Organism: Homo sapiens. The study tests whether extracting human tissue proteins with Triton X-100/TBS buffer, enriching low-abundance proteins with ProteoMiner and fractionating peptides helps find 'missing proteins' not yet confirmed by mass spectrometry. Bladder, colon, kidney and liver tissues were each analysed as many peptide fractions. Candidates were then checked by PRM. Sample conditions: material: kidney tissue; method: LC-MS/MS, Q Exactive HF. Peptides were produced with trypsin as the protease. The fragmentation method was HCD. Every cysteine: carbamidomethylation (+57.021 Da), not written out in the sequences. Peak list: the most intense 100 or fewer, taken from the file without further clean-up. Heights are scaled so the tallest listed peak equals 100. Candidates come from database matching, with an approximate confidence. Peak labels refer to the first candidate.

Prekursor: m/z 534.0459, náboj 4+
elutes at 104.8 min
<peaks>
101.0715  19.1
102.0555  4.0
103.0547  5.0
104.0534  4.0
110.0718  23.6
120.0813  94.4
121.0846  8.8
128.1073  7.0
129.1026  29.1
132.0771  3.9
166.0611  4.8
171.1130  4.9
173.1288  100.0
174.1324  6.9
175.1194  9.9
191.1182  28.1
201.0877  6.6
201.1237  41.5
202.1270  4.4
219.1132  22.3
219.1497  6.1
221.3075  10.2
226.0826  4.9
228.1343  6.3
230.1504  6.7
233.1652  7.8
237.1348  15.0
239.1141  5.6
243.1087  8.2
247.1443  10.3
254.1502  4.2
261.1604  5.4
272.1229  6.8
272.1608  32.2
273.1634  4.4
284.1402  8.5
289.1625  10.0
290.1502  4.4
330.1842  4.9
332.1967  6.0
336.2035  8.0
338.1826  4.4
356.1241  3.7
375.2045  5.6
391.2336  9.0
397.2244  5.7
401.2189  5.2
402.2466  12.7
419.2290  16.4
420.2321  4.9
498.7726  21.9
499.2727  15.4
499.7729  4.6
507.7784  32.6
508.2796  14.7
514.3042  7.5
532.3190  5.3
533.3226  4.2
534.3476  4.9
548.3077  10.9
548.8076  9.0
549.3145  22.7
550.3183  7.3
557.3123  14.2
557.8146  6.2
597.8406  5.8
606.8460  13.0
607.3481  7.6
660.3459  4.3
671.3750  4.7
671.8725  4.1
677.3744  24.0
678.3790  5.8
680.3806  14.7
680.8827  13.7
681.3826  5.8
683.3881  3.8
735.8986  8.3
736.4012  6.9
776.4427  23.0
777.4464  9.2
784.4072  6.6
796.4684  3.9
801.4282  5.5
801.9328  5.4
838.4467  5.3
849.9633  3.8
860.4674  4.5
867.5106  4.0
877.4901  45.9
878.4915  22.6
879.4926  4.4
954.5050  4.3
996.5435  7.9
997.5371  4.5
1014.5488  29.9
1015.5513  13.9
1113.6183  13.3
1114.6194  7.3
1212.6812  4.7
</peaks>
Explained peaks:
m/z 175.1194: y1 +R
m/z 289.1625: y2 +N
m/z 402.2466: y3 +L
m/z 549.3145: y4 +F
m/z 677.3744: y5 +Q
m/z 776.4427: y6 +V
m/z 877.4901: y7 +T
m/z 1014.5488: y8 +H
m/z 507.7784: y8²⁺
m/z 1113.6183: y9 +V
m/z 557.3123: y9²⁺
m/z 1212.6812: y10 +V
m/z 606.8460: y10²⁺
m/z 680.3806: y11²⁺ +F
m/z 801.4282: y13²⁺ +NQ
m/z 201.1237: b2 +TV
m/z 272.1608: b3 +A
m/z 419.2290: b4 +F
m/z 532.3190: b5 +L
m/z 660.3459: y5-NH3
m/z 860.4674: y7-NH3
m/z 996.5435: y8-H2O
m/z 498.7726: y8-H2O²⁺
m/z 548.3077: y9-H2O²⁺
m/z 597.8406: y10-H2O²⁺
m/z 671.3750: y11-H2O²⁺
m/z 735.8986: y12-NH3²⁺
m/z 254.1502: b3-H2O
m/z 401.2189: b4-H2O
m/z 514.3042: b5-H2O
m/z 173.1288: a2
m/z 391.2336: a4
m/z 171.1130: int. VA
m/z 191.1182: int. AF-CO
m/z 219.1132: int. AF
m/z 219.1497: int. FV-CO
m/z 228.1343: int. LN
m/z 233.1652: int. FL-CO
m/z 237.1348: int. VH
m/z 239.1141: int. HT
m/z 243.1087: int. NQ
m/z 247.1443: int. FV
m/z 261.1604: int. FL
m/z 332.1967: int. AFL
m/z 336.2035: int. VVH
m/z 338.1826: int. VHT
m/z 375.2045: int. FLN
m/z 101.0715: Q immonium
m/z 110.0718: H immonium
m/z 120.0813: F immonium
m/z 121.0846: F immonium M+1
m/z 174.1324: a2 M+1
m/z 202.1270: b2 M+1
m/z 273.1634: b3 M+1
m/z 420.2321: b4 M+1
m/z 499.2727: y8-H2O²⁺ M+1
m/z 499.7729: y8-H2O²⁺ M+2
m/z 508.2796: y8²⁺ M+1
m/z 548.8076: y9-H2O²⁺ M+1
m/z 550.3183: y4 M+1
m/z 557.8146: y9²⁺ M+1
m/z 607.3481: y10²⁺ M+1
m/z 671.8725: y11-H2O²⁺ M+1
m/z 678.3790: y5 M+1
m/z 680.8827: y11²⁺ M+1
m/z 681.3826: y11²⁺ M+2
m/z 736.4012: y12-NH3²⁺ M+1
m/z 777.4464: y6 M+1
m/z 801.9328: y13²⁺ M+1
m/z 878.4915: y7 M+1
m/z 879.4926: y7 M+2
m/z 1015.5513: y8 M+1
m/z 1114.6194: y9 M+1
Best hit: TVAFLNQFVVHTVQFLNR
Certainty: 99%
PTMs: none | Mass error: +0.7 ppm | Protein match: WASH complex subunit 3 (WASHC3, Q9Y3C0) | Position in protein: 26-43 | Measured neutral mass: 2132.154 Da | Stretches of unproven order: T1-V2, N6-Q7